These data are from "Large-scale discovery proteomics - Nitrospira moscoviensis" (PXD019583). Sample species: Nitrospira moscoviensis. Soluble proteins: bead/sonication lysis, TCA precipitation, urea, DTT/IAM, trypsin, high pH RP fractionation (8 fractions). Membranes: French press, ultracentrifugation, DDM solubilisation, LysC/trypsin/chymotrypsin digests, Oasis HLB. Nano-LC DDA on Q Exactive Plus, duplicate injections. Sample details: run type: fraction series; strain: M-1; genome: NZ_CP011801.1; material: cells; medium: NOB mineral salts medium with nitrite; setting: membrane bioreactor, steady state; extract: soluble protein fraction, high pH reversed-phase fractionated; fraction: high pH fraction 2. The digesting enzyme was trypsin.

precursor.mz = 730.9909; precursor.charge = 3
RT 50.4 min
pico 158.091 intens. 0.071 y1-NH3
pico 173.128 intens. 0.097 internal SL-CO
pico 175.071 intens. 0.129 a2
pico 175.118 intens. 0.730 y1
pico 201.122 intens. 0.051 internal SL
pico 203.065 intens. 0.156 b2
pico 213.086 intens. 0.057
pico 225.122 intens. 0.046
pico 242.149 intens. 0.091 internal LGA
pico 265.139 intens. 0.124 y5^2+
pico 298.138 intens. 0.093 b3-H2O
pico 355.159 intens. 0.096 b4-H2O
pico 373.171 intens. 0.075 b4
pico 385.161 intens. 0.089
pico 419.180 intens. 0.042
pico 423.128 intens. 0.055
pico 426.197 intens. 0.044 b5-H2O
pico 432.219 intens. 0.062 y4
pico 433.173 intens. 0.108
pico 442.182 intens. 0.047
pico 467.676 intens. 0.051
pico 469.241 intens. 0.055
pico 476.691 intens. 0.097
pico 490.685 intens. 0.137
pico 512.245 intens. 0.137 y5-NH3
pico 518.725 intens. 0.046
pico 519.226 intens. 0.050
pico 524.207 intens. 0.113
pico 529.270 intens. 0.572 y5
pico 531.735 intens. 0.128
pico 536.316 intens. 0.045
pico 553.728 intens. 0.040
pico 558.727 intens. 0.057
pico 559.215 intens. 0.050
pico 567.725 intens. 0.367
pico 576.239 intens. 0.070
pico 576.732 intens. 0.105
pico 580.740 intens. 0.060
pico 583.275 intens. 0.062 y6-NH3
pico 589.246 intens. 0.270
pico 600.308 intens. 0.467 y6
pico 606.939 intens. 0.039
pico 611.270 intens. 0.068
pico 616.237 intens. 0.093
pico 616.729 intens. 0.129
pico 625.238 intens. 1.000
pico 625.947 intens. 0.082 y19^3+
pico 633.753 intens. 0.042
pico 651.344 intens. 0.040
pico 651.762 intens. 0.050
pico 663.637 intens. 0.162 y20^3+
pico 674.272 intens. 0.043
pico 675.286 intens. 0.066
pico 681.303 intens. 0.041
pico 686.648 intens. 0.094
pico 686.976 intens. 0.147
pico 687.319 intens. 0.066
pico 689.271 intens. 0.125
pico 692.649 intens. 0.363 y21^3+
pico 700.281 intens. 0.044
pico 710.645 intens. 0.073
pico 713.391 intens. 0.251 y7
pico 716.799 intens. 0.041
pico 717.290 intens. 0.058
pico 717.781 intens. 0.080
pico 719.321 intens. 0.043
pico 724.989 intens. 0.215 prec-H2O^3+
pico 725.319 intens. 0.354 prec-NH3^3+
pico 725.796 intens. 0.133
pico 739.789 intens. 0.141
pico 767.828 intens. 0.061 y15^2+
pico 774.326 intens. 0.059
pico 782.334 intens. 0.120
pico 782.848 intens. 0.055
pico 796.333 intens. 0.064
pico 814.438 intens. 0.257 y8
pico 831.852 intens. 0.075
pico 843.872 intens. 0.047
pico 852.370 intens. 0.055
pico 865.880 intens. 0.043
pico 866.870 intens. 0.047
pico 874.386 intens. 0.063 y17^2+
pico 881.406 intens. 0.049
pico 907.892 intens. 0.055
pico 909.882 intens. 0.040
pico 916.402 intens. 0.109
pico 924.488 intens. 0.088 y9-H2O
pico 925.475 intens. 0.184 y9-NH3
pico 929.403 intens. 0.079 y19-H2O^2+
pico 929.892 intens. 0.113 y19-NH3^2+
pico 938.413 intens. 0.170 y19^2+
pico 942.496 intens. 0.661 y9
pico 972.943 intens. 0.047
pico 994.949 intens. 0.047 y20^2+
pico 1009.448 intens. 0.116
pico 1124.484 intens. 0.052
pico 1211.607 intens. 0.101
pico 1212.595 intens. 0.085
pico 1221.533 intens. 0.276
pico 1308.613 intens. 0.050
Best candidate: DSLGANVGNNPGDQTIAPGAER with a calcium ion in place of two protons (+37.947 Da) (unlocalised) - 90%
Protein's organism: Nitrospira moscoviensis; Precursor neutral mass: 2189.951 Da